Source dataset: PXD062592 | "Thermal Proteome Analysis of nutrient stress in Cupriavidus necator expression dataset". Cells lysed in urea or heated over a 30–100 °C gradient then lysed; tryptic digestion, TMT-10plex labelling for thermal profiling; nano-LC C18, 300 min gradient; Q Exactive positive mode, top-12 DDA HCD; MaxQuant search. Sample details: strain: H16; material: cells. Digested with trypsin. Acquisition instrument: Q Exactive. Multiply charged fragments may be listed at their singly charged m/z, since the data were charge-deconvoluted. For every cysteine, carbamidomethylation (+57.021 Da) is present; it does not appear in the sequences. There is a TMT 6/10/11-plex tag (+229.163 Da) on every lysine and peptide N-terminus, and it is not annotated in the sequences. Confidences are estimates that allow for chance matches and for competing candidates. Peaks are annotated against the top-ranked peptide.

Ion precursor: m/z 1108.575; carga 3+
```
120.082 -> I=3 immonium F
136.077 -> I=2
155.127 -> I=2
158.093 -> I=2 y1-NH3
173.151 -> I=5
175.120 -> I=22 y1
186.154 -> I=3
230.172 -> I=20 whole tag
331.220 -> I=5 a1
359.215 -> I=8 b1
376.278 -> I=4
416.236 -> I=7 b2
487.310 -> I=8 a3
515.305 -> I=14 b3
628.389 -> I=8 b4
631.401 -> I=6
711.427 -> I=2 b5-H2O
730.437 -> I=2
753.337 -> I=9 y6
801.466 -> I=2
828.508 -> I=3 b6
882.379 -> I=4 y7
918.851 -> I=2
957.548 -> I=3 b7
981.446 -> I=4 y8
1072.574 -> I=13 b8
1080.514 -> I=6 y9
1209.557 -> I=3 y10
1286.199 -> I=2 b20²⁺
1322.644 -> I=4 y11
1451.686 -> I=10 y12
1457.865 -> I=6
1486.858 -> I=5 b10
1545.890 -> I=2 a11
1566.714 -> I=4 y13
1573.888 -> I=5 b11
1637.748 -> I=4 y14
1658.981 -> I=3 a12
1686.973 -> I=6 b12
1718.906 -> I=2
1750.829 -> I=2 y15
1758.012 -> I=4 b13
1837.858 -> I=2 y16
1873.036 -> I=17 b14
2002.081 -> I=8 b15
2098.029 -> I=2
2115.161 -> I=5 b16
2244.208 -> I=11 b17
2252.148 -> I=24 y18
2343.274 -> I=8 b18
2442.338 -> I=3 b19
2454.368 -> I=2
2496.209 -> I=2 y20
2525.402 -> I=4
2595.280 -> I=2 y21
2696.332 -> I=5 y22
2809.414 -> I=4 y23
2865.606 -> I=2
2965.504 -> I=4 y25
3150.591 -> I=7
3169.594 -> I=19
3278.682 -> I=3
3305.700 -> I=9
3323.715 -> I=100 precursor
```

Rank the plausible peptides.
EGVITVEDGKSLADELEVVEGMQFDR
Estimated confidence: 99%
Other contenders: nothing close

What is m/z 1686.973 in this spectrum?
m/z 1686.973 represents b12, namely the first 12 residues (EGVITVEDGKSL), charge 1+.

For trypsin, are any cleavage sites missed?
Yes, 1: after K10.